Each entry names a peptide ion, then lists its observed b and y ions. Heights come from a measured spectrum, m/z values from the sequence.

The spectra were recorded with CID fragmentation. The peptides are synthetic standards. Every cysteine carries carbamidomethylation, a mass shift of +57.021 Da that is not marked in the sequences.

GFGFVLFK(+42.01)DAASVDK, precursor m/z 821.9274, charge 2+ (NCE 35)
262.140	11	y(2)
361.208	8	y(3)
409.187	8	b(4)
448.240	37	y(4)
508.255	21	b(5)
511.761	1	y(9)²⁺
519.277	19	y(5)
568.303	3	y(10)²⁺
590.314	13	y(6)
617.838	3	y(11)²⁺
621.340	24	b(6)
691.372	3	y(12)²⁺
705.341	45	y(7)
719.882	6	y(13)²⁺
768.408	17	b(7)
793.417	2	y(14)²⁺
875.447	50	y(8)
938.513	23	b(8)
1022.515	97	y(9)
1053.540	9	b(9)
1124.578	11	b(10)
1135.599	100	y(10)
1195.615	35	b(11)
1234.668	37	y(11)
1282.647	7	b(12)
1381.715	9	b(13)
1438.758	3	y(13)
1496.742	8	b(14)

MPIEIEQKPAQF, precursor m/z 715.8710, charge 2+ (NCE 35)
229.101	5	b(2)
294.145	21	y(2)
342.185	56	b(3)
359.698	3	y(6)²⁺
365.182	7	y(3)
424.219	2	y(7)²⁺
462.235	86	y(4)
471.227	54	b(4)
480.761	9	y(8)²⁺
485.257	7	b(8)²⁺
533.784	6	b(9)²⁺
545.282	8	y(9)²⁺
569.302	20	b(10)²⁺
584.311	68	b(5)
590.330	65	y(5)
601.824	26	y(10)²⁺
633.332	69	b(11)²⁺
650.351	100	y(11)²⁺
718.388	3	y(6)
841.412	54	b(7)
847.431	89	y(7)
960.515	82	y(8)
969.507	62	b(8)
1066.560	2	b(9)
1089.557	60	y(9)
1137.597	26	b(10)
1202.642	21	y(10)
1265.656	5	b(11)
1299.694	7	y(11)

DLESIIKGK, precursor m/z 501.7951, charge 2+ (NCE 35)
204.134	12	y(2)
229.118	40	b(2)
332.229	17	y(3)
358.161	14	b(3)
387.740	20	y(7)²⁺
444.282	62	y(8)²⁺
445.193	51	b(4)
558.277	29	b(5)
645.429	100	y(6)
671.361	8	b(6)
774.472	90	y(7)
856.477	3	b(8)

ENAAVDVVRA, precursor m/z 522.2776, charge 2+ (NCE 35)
244.093	4	b(2)
246.156	22	y(2)
280.164	1	y(5)²⁺
315.130	6	b(3)
329.698	2	y(6)²⁺
345.224	24	y(3)
365.216	2	y(7)²⁺
386.167	9	b(4)
400.735	4	y(8)²⁺
444.293	14	y(4)
457.756	8	y(9)²⁺
477.754	24	b(9)²⁺
485.235	13	b(5)
559.320	100	y(5)
600.262	5	b(6)
658.388	41	y(6)
699.331	5	b(7)
729.425	15	y(7)
798.399	3	b(8)
800.462	10	y(8)

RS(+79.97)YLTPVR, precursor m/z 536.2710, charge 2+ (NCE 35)
324.107	1	b(2)
371.240	3	y(3)
472.288	2	y(4)
487.170	100	b(3)
585.372	1	y(5)
600.254	1	b(4)
748.435	2	y(6)

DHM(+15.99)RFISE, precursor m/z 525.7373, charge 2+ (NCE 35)
235.092	56	y(2)
253.093	42	b(2)
278.618	2	b(4)²⁺
326.177	2	y(5)²⁺
348.177	6	y(3)
352.153	18	b(5)²⁺
400.129	19	b(3)
408.695	90	b(6)²⁺
452.211	100	b(7)²⁺
468.224	94	y(7)²⁺
495.245	7	y(4)
556.230	5	b(4)
651.346	18	y(5)
703.298	17	b(5)
798.381	49	y(6)
816.382	75	b(6)
903.414	3	b(7)

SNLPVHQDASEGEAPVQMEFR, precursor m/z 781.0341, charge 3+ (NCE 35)
315.166	1	b(3)
322.187	4	y(2)
451.230	4	y(3)
453.729	30	y(7)²⁺
489.247	11	y(8)²⁺
525.254	1	b(10)²⁺
582.270	13	y(4)
589.775	6	b(11)²⁺
618.286	6	b(12)²⁺
646.801	3	y(11)²⁺
648.346	5	b(6)
682.807	28	b(13)²⁺
690.317	5	y(12)²⁺
710.329	19	y(5)
718.326	100	b(14)²⁺
766.852	3	b(15)²⁺
809.397	2	y(6)
816.387	8	b(16)²⁺
847.378	1	y(15)²⁺
880.416	8	b(17)²⁺
891.432	1	b(8)
906.450	87	y(7)
945.936	9	b(18)²⁺
962.469	4	b(9)
977.487	16	y(8)
1010.457	11	b(19)²⁺
1013.968	4	y(18)²⁺
1049.501	4	b(10)
1070.510	1	y(19)²⁺
1083.992	4	b(20)²⁺
1106.530	3	y(9)
1163.551	5	y(10)
1178.544	5	b(11)
1364.608	5	b(13)
1435.645	11	b(14)

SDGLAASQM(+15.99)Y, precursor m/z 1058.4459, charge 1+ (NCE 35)
329.117	30	y(2)
373.172	4	b(4)
444.209	4	b(5)
457.175	29	y(3)
515.246	14	b(6)
544.207	77	y(4)
602.278	10	b(7)
615.244	54	y(5)
686.281	56	y(6)
730.337	53	b(8)
799.365	10	y(7)
856.387	39	y(8)
877.372	100	b(9)

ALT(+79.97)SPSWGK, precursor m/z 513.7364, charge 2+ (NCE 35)
147.113	1	y(1)
185.128	32	b(2)
204.134	15	y(2)
287.653	4	y(5)²⁺
331.169	6	y(6)²⁺
366.142	39	b(3)
390.214	13	y(3)
421.676	2	y(7)²⁺
453.174	9	b(4)
477.246	12	y(4)
478.218	29	y(8)²⁺
574.298	80	y(5)
637.259	6	b(6)
661.330	79	y(6)
823.339	3	b(7)
842.344	100	y(7)
880.360	5	b(8)

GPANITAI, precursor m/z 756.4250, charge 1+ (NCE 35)
340.162	7	b(4)
453.246	51	b(5)
531.314	4	y(5)
554.293	31	b(6)
625.330	100	b(7)

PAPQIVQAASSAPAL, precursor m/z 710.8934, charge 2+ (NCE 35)
300.192	65	y(3)
371.229	23	y(4)
394.208	3	b(4)
458.261	13	y(5)
507.293	17	b(5)
545.293	52	y(6)
606.361	42	b(6)
616.330	27	y(7)
687.367	32	y(8)
734.420	28	b(7)
805.457	24	b(8)
815.426	37	y(9)
876.494	78	b(9)
914.494	18	y(10)
963.526	30	b(10)
1027.578	2	y(11)
1050.558	32	b(11)
1121.595	100	b(12)
1289.685	2	b(14)

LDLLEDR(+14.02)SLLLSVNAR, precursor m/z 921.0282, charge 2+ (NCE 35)
342.202	1	b(3)
360.199	2	y(3)
443.279	2	y(8)²⁺
459.267	2	y(4)
546.299	7	y(5)
571.854	38	y(10)²⁺
584.329	1	b(5)
629.367	15	y(11)²⁺
659.383	3	y(6)
693.889	1	y(12)²⁺
699.356	2	b(6)
741.432	2	b(13)²⁺
750.431	2	y(13)²⁺
772.468	7	y(7)
798.454	8	b(14)²⁺
806.973	100	y(14)²⁺
833.972	2	b(15)²⁺
864.486	4	y(15)²⁺
869.473	2	b(7)
885.552	7	y(8)
956.505	2	b(8)
972.584	8	y(9)
1069.589	4	b(9)
1182.673	3	b(10)
1295.757	5	b(11)
1481.857	3	b(13)
1595.900	2	b(14)
1666.937	2	b(15)